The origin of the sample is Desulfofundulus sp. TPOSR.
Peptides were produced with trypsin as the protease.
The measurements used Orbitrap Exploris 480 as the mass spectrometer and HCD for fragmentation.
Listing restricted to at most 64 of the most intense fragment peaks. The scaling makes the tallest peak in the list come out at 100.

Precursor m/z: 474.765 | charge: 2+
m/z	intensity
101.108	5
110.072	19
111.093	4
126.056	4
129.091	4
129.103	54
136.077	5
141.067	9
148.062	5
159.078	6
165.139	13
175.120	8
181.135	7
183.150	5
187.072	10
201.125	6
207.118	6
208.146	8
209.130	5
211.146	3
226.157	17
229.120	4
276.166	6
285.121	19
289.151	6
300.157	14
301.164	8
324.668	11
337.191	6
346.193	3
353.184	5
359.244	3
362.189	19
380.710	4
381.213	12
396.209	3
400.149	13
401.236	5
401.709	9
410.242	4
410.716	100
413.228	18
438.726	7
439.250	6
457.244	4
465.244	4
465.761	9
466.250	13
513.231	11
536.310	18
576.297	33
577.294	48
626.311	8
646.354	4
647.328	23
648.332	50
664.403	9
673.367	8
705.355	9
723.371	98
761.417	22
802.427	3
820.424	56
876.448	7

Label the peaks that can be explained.
a_1 101.108, immonium H 110.072, y_1 148.062, PI-CO internal 183.150, ID-CO internal 201.125, b_2-H2O 208.146, b_2-NH3 209.130, PI internal 211.146, b_2 226.157, ID internal 229.120, y_2 285.121, y_6-H2O++ 353.184, y_6++ 362.189, y_3 400.149, b_7++ 401.236, y_7-H2O++ 401.709, y_7++ 410.716, parent-H2O++ 465.761, parent-NH3++ 466.250, y_4 513.231, PPIID internal 536.310, y_5 626.311, b_6 664.403, PPIIDH internal 673.367, y_6-H2O 705.355, y_6 723.371, y_7 820.424

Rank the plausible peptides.
KPPIIDHE
Certainty: 99%

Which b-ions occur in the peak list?
b2, b6 and b7.

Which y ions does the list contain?
y1, y2, y3, y4, y5, y6 and y7.

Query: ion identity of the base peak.
The signal at m/z 410.716 corresponds to y_7++, namely the last 7 residues (PPIIDHE), charge 2+.

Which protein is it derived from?
Dissimilatory-type sulfite reductase subunit beta (dsrB, A0A6N7IRC3, Desulfofundulus thermobenzoicus), residues 212 to 219 (other genes whose proteins hold it: 1).